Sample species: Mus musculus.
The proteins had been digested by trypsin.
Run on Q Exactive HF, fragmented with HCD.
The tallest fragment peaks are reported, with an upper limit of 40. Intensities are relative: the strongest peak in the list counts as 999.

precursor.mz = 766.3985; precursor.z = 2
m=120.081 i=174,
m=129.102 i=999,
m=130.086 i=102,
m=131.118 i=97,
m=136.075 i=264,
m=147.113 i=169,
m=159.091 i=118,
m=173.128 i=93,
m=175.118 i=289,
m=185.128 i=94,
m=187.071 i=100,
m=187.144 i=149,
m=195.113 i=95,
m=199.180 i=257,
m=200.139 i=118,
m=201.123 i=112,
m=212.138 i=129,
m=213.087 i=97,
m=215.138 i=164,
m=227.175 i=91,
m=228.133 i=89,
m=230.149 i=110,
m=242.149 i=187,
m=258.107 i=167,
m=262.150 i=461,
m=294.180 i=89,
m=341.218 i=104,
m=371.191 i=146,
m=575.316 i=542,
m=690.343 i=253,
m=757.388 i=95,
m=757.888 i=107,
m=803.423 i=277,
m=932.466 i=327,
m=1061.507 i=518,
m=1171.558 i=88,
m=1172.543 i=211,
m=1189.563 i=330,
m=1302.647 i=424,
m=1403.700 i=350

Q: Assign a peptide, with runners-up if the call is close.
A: KTLQEEIDALESR, probability 0.99

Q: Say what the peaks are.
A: 175.118 y1, 262.150 y2, 575.316 y5, 690.343 y6, 803.423 y7, 932.466 y8, 1061.507 y9, 1189.563 y10, 1302.647 y11, 1403.700 y12, 230.149 b2, 1171.558 y10-H2O, 1172.543 y10-NH3, 212.138 b2-H2O, 757.388 parent-H2O++, 757.888 parent-NH3++, 185.128 AL internal, 187.071 DA internal, 187.144 TL-CO internal, 215.138 TL internal, 242.149 LQ internal, 258.107 QE internal, 371.191 LQE internal

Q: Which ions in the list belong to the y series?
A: y1, y2, y5, y6, y7, y8, y9, y10, y11 and y12.

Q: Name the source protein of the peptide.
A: Prefoldin subunit 4 (Pfdn4, Q3UWL8), residues 92 to 104.

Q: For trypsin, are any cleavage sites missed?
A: 1 found, after K1.